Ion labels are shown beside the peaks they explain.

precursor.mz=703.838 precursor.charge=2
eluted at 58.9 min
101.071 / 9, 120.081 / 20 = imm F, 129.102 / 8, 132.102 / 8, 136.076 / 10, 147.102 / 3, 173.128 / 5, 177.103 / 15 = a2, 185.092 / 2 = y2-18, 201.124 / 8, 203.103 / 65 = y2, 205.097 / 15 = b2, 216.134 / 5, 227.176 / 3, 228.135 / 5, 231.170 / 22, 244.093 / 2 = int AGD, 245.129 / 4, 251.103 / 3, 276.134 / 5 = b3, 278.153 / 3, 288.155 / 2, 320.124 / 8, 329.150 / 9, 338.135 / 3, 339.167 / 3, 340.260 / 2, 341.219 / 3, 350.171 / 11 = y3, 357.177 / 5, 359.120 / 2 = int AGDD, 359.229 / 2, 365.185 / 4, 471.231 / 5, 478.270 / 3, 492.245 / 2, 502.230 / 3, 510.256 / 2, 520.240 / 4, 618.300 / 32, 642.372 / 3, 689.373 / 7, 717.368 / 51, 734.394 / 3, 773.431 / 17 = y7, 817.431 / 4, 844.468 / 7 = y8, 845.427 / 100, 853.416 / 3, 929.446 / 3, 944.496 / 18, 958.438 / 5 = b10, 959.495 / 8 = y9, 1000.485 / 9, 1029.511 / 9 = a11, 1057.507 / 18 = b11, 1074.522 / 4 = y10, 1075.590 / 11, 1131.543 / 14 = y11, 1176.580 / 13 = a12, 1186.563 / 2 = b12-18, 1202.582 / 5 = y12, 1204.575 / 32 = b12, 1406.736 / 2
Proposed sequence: GFAGDDAPRAVFPS (99%)
PTMs: none
Molecular formula: C63H91N17O20
Explained intensity: 40%
Backbone bonds with an ion: 9 of 13
Observed mass: 1405.661 Da
Stretches of unproven order: G1-F2, P8-A10, P13-S14

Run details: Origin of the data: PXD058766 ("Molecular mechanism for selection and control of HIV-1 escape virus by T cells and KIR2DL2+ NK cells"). The study covers Homo sapiens and Human immunodeficiency virus 1. Conditions of this sample: strain: CD4.221-C*12:02; material: B lymphoblastoid cells; treatment: HIV-1 NL4-3 PolV472A infection; genotype: virus Pol V472A mutant; time: 3 days post infection; extract: HLA class I peptides (W6/32 immunoprecipitation); fraction: even fraction pool. Peptides analyzed as is, no protease digest. Mass spectrometer used: Q Exactive HF.